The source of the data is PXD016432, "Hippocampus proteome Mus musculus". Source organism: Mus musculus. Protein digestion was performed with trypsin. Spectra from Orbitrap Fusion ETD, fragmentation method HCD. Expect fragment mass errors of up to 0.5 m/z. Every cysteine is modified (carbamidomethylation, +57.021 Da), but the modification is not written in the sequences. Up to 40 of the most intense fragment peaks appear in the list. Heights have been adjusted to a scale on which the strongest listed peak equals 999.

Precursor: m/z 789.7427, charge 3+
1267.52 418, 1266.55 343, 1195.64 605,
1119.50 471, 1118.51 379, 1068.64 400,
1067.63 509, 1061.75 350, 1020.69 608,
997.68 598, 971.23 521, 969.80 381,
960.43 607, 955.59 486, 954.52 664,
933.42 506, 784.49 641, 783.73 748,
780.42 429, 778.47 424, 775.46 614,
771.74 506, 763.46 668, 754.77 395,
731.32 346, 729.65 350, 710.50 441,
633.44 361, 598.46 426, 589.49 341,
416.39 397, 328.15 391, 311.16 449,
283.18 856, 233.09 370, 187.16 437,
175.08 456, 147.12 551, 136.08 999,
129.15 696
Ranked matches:
* [Carbamyl]-SDKDLETQVIQLNEQVHSLK | 35%
* SDK[Carbamyl]DLETQVIQLNEQVHSLK | 30%
Measured neutral mass: 2366.206 Da
Assigned peaks (best match):
  129.15 y1-H2O
  147.12 y1
  589.49 y15^3 or y10-H2O^2
  598.46 y10^2
  731.32 b6
  783.73 precursor-H2O^3
  954.52 y8
  955.59 y8+i
  960.43 b8
  997.68 y17^2
  1061.75 y18^2
  1067.63 y9
  1068.64 y9+i
  1119.50 y19^2
  1195.64 y10